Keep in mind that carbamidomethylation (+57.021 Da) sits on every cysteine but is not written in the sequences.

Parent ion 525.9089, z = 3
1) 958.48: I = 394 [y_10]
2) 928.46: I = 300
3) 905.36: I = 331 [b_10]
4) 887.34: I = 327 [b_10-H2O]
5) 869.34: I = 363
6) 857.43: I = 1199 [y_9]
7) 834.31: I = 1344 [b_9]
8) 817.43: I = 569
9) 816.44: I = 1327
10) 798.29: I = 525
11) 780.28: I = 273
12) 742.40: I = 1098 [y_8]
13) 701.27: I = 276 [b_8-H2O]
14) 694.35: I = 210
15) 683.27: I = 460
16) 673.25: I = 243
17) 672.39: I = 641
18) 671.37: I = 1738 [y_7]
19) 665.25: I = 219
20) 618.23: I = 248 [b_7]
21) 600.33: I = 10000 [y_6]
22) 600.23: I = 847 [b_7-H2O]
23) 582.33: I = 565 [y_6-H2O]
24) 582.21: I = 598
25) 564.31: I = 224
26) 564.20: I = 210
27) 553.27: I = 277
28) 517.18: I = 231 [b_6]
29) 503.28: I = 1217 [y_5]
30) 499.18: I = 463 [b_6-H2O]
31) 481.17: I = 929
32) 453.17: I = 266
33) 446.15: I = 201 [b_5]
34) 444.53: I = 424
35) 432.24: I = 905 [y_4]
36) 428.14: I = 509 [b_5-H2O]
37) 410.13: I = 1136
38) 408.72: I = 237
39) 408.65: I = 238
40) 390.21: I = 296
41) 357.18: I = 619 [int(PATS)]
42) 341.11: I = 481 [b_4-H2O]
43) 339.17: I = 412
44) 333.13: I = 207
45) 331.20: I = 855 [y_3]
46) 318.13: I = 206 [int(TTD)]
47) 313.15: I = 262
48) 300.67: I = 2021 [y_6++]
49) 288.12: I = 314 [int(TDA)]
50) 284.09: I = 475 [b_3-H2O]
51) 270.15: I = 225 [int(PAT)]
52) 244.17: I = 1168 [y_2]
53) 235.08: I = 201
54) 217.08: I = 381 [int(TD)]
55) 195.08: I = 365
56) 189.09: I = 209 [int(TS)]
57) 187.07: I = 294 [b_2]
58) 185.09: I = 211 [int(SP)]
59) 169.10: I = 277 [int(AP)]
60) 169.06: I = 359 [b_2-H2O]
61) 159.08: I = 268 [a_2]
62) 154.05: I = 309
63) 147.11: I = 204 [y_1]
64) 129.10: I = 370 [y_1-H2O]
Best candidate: EGDGSATTDAAPATSPK 0.99
Mods: none | Molecular formula: C63H102N18O29 | Theoretical neutral mass: 1574.7060 Da | Intensity explained: 72% | Bond coverage: 13 of 16 | Protein: Neuromodulin (Gap43, P07936) | Residues: 82-98

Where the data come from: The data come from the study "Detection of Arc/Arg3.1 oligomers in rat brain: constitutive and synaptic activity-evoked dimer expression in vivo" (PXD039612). The sample comes from Rattus norvegicus. Protein cleavage by trypsin. Spectra were recorded on Orbitrap Exploris 480 using HCD fragmentation.